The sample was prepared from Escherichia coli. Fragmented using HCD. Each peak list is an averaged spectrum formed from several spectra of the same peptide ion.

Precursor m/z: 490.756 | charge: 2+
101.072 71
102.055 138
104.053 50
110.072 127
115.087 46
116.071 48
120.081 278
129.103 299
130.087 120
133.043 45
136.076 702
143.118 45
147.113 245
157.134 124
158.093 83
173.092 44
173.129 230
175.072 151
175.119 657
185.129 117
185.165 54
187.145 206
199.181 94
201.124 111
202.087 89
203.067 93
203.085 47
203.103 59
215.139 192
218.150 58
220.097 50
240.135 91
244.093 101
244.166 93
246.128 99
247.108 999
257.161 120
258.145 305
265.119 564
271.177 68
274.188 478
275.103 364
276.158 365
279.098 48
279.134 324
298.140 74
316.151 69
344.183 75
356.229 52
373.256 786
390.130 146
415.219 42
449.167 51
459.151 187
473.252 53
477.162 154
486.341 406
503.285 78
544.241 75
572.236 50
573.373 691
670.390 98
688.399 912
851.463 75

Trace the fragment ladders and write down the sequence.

The precursor ion at m/z 490.756 carries charge 2+, so its neutral mass is 979.497 Da.

y-ion series, C-terminus onward, starting at 19.018 (water plus a proton):
y1 175.119: +156.101 = R
y2 274.188: +99.069 = V
y3 373.256: +99.068 = V
y4 486.341: +113.085 = L/I
y5 573.373: +87.032 = S
y6 688.399: +115.026 = D
y7 851.463: +163.064 = Y
From the last y ion to the whole peptide (MH+): 129.04 = E

EYDSLVVR is the matched peptide, and its calculated mass is 979.497 Da. Note that the steps do not separate L from I.

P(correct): 99%
Fragment matches:
175.119,y1
274.188,y2
373.256,y3
486.341,y4
573.373,y5
688.399,y6
851.463,y7
158.093,y1-NH3
257.161,y2-NH3
356.229,y3-NH3
670.390,y6-H2O
275.103,b2-H2O
390.130,b3-H2O
477.162,b4-H2O
102.055,a1
265.119,a2
173.129,SL-CO internal
175.072,DS-CO internal
201.124,SL internal
203.067,DS internal
279.098,YD internal
298.140,DSL-H2O internal
316.151,DSL internal
415.219,DSLV internal
136.076,immonium Y